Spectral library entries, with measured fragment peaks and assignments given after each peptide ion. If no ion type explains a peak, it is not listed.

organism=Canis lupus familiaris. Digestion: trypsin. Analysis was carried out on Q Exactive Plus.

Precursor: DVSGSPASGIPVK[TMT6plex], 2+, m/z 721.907
187.108 : 21% (a2);
214.082 : 3% (SGS-H2O internal);
215.102 : 9% (b2);
230.170 : 58% (tag ion);
232.093 : 5% (SGS internal);
238.119 : 3% (SPA-H2O internal);
256.129 : 8% (SPA internal);
284.123 : 3% (b3-H2O);
302.134 : 3% (b3);
313.150 : 14% (GSPA internal);
341.145 : 4% (b4-H2O);
359.157 : 3% (b4);
376.275 : 33% (y1);
418.192 : 2% (a5);
426.238 : 7% (PASGI internal);
428.177 : 3% (b5-H2O);
446.190 : 3% (b5);
475.346 : 5% (y2);
499.317 : 2% (y8 2+);
572.397 : 100% (y3);
685.479 : 3% (y4);
742.504 : 7% (y5);
829.536 : 8% (y6);
900.569 : 2% (y7);
997.625 : 11% (y8)
Match probability: 0.99